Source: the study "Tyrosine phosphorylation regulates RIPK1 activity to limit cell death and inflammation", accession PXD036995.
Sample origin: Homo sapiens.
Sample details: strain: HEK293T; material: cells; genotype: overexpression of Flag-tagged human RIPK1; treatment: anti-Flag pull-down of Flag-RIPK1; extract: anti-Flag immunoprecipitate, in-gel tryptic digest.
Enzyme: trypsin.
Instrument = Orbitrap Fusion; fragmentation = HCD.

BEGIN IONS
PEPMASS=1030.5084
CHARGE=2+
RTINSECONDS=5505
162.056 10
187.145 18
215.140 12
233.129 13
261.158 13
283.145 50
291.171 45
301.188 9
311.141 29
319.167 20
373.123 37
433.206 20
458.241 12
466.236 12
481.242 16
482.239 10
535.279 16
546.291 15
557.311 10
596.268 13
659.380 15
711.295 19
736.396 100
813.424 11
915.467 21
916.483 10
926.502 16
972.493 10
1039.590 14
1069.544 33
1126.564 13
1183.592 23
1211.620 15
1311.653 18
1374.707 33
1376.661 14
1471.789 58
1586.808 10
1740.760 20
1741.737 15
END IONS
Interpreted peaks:
m/z 187.145: int(TI-CO)
m/z 215.140: int(TI)
m/z 261.158: y2
m/z 283.145: a2
m/z 311.141: b2
m/z 433.206: y4
m/z 546.291: y5
m/z 659.380: y6
m/z 736.396: y13^2
m/z 1471.789: y13
m/z 1586.808: y14
Rank 1: FYYDPPEFQTIIIGDNK (confidence 0.99)
Formula: C98H138N20O29 | Calculated mass: 2058.9939 Da | Share of listed intensity explained: 40% | Cleavages seen: 7 of 16 | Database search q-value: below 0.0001 | Protein match: Histone PARylation factor 1 (HPF1, Q9NWY4) | Organism: Homo sapiens | Neutral mass: 2059.002 Da | Order taken from the database: F1-Y2, P5-I11, G14-D15, N16-K17